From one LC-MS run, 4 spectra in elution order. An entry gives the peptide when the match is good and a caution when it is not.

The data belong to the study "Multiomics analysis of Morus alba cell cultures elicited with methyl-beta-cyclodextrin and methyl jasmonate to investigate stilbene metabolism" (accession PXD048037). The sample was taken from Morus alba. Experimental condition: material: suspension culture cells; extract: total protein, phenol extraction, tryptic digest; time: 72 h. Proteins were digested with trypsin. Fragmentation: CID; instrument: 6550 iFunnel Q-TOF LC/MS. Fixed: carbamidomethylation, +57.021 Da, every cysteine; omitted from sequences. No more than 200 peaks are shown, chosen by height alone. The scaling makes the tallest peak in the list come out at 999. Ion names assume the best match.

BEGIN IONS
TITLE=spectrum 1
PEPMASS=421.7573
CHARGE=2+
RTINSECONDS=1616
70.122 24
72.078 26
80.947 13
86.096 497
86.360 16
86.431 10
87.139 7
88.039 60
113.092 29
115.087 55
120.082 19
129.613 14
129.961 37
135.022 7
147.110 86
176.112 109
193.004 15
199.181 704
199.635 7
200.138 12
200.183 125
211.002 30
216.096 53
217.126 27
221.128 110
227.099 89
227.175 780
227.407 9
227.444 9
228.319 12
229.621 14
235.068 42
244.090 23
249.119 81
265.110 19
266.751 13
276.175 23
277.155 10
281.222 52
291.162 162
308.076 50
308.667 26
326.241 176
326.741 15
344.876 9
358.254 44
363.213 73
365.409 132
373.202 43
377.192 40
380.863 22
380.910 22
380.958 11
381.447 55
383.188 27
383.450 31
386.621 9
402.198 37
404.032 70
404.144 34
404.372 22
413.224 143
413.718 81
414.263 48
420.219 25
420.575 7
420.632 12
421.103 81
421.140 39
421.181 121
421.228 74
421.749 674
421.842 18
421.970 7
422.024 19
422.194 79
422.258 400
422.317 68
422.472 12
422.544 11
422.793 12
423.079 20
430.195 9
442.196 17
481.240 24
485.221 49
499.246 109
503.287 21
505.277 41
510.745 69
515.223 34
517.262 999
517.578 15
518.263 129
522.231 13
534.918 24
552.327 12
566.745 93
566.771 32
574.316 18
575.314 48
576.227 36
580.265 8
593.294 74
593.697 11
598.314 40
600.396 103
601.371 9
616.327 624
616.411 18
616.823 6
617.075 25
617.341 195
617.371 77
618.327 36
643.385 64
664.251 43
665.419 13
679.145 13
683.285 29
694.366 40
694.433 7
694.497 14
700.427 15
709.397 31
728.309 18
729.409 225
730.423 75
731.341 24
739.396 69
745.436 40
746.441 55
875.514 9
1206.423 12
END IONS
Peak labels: 147.11: y(1), 291.16: y(3), 517.26: y(5), 616.33: y(6), 308.67: y(6)^2, 729.41: y(7), 227.18: b(2), 326.24: b(3), 552.33: b(5), 402.20: y(4)-18, 499.25: y(5)-18, 598.31: y(6)-18, 199.18: a(2), 421.75: prec^2, 227.10: internal PE, 383.19: internal VPEG, 72.08: immonium V, 86.10: immonium L/I, 200.18: a(2) 13C, 518.26: y(5) 13C
Proposed sequence: ILVPEGSK 45%; alternatively none of these 55%

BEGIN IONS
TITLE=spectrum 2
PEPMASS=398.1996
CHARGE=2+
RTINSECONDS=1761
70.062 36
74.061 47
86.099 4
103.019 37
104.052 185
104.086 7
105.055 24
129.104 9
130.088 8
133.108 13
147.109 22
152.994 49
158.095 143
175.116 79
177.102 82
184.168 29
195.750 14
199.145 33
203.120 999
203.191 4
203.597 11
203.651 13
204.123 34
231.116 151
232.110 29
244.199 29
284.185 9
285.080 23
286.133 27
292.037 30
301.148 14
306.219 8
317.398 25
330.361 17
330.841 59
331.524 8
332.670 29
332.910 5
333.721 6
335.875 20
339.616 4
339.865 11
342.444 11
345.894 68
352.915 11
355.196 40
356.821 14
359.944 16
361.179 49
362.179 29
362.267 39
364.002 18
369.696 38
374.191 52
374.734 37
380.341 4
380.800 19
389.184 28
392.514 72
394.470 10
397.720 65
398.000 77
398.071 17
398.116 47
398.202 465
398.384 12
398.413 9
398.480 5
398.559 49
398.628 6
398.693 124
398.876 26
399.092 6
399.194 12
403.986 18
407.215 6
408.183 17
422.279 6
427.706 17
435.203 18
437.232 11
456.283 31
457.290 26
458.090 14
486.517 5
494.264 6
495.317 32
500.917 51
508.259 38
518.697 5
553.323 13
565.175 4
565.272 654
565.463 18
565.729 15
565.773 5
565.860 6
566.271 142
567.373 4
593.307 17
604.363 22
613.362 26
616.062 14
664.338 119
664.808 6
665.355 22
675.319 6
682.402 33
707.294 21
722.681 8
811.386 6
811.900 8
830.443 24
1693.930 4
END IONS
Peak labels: nothing assigned
Proposed sequence: unidentified

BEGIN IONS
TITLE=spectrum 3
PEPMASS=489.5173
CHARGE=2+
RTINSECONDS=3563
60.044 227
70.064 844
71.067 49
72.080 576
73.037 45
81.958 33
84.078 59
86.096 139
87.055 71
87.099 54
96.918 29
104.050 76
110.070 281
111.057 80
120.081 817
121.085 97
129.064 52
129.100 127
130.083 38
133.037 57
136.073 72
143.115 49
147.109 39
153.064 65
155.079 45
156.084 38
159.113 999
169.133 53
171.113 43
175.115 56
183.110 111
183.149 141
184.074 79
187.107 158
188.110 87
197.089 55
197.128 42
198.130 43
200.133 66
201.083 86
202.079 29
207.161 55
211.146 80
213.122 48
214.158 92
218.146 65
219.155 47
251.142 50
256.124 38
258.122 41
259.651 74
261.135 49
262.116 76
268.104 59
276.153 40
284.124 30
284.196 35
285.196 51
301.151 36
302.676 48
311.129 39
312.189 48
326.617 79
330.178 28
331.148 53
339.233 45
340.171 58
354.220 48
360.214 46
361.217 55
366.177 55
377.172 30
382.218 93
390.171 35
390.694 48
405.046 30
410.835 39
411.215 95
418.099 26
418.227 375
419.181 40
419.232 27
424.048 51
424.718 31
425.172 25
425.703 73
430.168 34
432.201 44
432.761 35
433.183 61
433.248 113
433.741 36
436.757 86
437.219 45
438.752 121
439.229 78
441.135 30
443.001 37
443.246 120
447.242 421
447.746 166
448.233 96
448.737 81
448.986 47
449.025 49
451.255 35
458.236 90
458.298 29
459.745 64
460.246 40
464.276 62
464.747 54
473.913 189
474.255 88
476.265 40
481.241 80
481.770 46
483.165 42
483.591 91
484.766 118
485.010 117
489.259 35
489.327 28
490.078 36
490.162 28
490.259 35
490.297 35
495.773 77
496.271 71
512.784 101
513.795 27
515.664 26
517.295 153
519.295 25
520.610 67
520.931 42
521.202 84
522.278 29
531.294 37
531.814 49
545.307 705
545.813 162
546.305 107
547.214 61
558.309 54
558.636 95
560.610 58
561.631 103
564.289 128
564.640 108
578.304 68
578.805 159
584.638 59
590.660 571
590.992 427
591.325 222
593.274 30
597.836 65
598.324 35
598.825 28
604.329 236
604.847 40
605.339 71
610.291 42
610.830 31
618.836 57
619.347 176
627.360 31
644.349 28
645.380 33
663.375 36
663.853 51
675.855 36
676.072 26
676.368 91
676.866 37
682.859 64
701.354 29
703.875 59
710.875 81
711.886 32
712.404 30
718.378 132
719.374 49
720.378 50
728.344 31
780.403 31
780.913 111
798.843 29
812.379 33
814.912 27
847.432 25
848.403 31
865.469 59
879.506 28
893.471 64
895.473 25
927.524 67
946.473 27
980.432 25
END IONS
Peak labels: nothing assigned
Proposed sequence: not identified
A peptide near this m/z would explain some peaks: KGGTEHLGLPVFNSVAEAK/4 at m/z 489.27, with 418.23: y(4), 517.30: y(5), 604.33: y(6), 610.29: b(6), 718.38: y(7), 780.40: b(8)

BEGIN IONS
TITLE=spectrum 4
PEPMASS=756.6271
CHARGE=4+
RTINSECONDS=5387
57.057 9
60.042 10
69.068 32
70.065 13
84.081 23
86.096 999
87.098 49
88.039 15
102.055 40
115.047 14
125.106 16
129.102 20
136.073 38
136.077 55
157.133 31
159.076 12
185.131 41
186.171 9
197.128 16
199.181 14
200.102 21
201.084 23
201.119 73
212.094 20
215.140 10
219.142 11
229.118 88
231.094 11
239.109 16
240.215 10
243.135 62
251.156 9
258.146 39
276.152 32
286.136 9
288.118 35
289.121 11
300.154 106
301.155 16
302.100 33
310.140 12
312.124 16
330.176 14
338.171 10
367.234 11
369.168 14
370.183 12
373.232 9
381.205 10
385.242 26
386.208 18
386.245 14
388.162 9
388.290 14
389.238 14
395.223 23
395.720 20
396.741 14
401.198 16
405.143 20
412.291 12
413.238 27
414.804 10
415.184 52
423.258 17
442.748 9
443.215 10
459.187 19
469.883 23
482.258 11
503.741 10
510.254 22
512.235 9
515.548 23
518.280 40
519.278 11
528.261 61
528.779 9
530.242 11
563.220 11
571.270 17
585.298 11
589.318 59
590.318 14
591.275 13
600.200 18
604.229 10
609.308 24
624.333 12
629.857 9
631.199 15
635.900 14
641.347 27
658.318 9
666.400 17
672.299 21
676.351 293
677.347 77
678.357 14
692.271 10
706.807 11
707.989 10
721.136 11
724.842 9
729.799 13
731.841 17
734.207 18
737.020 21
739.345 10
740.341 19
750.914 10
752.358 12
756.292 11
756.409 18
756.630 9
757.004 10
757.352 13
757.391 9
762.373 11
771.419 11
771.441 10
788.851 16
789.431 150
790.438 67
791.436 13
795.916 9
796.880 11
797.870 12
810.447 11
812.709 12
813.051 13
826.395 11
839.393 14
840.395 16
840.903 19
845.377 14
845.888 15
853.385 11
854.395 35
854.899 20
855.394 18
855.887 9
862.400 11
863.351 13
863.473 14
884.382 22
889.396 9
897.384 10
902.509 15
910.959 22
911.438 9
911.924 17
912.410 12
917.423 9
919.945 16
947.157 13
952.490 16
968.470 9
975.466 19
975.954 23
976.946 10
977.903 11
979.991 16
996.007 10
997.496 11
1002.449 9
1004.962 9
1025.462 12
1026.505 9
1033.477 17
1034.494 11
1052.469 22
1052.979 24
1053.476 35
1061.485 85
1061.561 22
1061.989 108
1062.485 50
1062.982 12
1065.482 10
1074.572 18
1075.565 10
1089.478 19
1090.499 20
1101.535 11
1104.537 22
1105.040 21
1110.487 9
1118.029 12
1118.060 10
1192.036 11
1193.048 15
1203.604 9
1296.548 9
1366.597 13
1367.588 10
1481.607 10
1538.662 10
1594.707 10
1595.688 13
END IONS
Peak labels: nothing assigned
Proposed sequence: no peptide assigned